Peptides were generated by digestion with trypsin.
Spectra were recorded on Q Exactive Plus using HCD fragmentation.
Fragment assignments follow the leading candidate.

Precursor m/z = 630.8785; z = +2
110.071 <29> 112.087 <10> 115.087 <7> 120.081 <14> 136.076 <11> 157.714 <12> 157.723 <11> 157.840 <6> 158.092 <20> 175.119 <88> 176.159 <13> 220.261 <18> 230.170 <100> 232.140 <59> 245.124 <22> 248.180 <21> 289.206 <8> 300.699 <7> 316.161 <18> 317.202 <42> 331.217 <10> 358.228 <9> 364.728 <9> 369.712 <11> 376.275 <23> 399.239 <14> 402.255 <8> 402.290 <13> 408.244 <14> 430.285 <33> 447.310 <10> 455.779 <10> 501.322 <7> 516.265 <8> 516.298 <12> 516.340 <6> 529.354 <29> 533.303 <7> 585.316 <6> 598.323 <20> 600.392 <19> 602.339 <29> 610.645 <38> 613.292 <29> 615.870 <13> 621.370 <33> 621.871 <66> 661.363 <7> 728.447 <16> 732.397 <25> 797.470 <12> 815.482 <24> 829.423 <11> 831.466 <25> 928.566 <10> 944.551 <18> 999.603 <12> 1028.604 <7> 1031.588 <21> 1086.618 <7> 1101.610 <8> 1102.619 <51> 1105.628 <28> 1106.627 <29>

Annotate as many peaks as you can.
175.12 is y1+, 533.30 is y5+, 661.36 is y6+, 732.40 is y7+, 831.47 is y8+, 944.55 is y9+, 317.20 is b1+, 430.29 is b2+, 529.35 is b3+, 600.39 is b4+, 728.45 is b5+, 815.48 is b6+, 928.57 is b7+, 999.60 is b8+, 158.09 is y1-NH3+, 245.12 is y2-NH3+, 316.16 is y3-NH3+, 797.47 is b6-H2O+, 289.21 is a1+, 402.29 is a2+, 621.87 is prec-H2O++, 112.09 is immonium R-NH3, 230.17 is tag ion

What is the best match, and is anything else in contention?
(+229.16)-SIVAQSLASR (confidence 0.99)

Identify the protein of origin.
Tetratricopeptide repeat protein (E8L03_09125, A0ABX6NGB3), residues 389 to 398; the same sequence is also encoded elsewhere (other genes: 1).

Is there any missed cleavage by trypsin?
No missed sites.